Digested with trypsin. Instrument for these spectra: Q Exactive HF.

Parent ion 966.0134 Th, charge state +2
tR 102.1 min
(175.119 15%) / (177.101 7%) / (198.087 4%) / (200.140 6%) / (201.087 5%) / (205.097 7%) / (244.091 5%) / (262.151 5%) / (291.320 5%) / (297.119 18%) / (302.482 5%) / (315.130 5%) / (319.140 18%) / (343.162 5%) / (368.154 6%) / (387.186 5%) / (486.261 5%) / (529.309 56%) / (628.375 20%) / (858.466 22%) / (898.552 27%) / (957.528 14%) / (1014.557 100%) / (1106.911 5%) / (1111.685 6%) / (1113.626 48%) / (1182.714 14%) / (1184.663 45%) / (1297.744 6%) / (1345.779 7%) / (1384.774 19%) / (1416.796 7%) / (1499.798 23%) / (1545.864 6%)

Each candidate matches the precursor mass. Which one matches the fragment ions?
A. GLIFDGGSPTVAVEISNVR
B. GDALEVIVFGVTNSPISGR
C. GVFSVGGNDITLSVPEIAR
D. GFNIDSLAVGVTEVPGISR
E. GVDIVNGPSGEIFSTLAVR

Result: D, GFNIDSLAVGVTEVPGISR. Matches among the b and y ions: 2 for A, 4 for B, 1 for C, 13 for D and 1 for E.

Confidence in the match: 99%
Peak labels:
- 1014.557: y10
- 529.309: y5
- 1113.626: y11
- 1184.663: y12
- 858.466: y8
- 628.375: y6
- 1384.774: y14
- 319.140: b3
- 175.119: y1
- 957.528: y9
- 205.097: b2
- 177.101: a2
- 1297.744: y13
- 387.186: internal-DSLA
- 343.162: internal-NID
- 262.151: y2